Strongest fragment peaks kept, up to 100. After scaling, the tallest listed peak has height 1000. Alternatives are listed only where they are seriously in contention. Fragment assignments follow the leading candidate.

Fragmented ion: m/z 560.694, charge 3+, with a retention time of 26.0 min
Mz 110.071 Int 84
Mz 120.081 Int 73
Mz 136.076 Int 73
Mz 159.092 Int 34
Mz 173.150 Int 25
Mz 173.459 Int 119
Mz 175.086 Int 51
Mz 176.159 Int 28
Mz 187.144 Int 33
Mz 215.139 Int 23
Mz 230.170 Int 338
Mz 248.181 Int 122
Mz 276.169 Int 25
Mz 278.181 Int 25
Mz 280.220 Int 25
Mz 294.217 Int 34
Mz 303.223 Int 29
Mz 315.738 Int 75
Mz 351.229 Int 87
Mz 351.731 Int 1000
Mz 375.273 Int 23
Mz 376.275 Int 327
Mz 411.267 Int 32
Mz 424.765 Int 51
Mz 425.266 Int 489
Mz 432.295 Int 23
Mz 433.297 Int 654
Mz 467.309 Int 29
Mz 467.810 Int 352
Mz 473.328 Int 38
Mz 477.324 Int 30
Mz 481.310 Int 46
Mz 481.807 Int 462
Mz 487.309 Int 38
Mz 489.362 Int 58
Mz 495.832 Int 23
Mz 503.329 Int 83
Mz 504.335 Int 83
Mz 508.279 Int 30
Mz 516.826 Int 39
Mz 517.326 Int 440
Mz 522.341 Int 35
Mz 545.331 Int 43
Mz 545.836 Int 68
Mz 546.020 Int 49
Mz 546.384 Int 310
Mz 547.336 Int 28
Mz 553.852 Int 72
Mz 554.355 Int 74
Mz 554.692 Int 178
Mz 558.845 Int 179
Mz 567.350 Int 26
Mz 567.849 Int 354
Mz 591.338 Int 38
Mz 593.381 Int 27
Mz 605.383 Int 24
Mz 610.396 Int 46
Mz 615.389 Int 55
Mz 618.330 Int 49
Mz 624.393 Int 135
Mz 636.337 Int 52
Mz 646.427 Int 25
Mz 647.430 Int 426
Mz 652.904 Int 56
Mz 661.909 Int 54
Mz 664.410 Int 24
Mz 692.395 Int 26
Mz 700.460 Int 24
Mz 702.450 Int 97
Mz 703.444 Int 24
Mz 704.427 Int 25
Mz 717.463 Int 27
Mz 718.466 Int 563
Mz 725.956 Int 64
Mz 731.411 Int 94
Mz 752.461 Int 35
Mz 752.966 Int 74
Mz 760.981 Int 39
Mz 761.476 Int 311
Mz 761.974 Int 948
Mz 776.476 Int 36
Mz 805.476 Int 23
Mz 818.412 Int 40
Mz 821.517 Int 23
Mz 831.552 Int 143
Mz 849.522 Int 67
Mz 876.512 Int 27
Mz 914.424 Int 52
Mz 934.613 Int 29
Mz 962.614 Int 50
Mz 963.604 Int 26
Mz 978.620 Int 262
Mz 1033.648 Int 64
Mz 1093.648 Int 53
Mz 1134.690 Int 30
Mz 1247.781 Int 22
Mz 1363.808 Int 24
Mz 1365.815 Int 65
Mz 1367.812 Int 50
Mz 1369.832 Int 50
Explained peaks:
376.275 y1 +K(+229.16)
433.297 y2 +G
978.620 y5 +K(+229.16)MG
1093.648 y6 +D
547.336 y6++
294.217 b1++ +(+229.16)-K(+229.16)
702.450 b2 +D
351.731 b2++
1247.781 b5 +K(+229.16)MG
624.393 b5++
652.904 b6++ +G
615.389 b5-H2O++
554.692 p-H2O+++
230.170 whole tag
Candidates, best first:
- (+229.16)-K(+229.16)DK(+229.16)MGGK(+229.16), probability 0.70
- none of these, probability 0.30

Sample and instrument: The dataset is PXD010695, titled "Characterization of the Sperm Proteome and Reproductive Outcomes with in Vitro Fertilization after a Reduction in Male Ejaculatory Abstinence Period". Source organism: Homo sapiens. Experimental condition: material: sperm from semen; clinical group: normal. The proteins were cleaved with trypsin. Setup: Orbitrap Fusion, HCD.